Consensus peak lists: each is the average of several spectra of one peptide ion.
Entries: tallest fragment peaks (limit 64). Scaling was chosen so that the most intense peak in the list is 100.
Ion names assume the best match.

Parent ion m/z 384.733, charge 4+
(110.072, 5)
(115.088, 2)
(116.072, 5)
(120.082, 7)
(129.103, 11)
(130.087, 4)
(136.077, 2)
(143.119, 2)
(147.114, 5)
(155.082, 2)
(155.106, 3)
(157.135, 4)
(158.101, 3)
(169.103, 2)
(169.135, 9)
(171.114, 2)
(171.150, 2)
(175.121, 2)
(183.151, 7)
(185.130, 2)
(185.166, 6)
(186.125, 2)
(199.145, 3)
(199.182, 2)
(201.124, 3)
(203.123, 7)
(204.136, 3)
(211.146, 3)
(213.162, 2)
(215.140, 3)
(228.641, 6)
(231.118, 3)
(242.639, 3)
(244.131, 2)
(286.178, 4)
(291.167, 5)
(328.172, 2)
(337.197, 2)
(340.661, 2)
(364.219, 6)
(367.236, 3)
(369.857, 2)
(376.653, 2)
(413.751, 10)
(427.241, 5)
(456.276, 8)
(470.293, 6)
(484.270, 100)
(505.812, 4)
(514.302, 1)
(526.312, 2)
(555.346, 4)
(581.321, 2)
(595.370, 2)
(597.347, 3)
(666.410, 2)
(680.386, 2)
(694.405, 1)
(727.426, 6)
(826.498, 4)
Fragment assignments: 129.103 y1-18 | 130.087 y1-17 | 147.114 y1 | 186.125 y2-18 | 203.123 a2 | 204.136 y2 | 231.118 b2 | 286.178 y3-17 | 328.172 b3 | 364.219 y7^2 | 367.236 internal PVVA | 413.751 y8^2 | 427.241 b4 | 470.293 y9^2 | 505.812 y10^2 | 514.302 y5 | 526.312 b5 | 555.346 y11^2 | 597.347 b6 | 727.426 y7 | 826.498 y8
ID: MVPVVALVGRPNVGK
Probability correct: 99%
Could also be: none close
Monoisotopic mass: 1534.9018 Da | Taxon: Escherichia coli

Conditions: In terms of species, the sample is from Escherichia coli. Precursor fragmentation: HCD.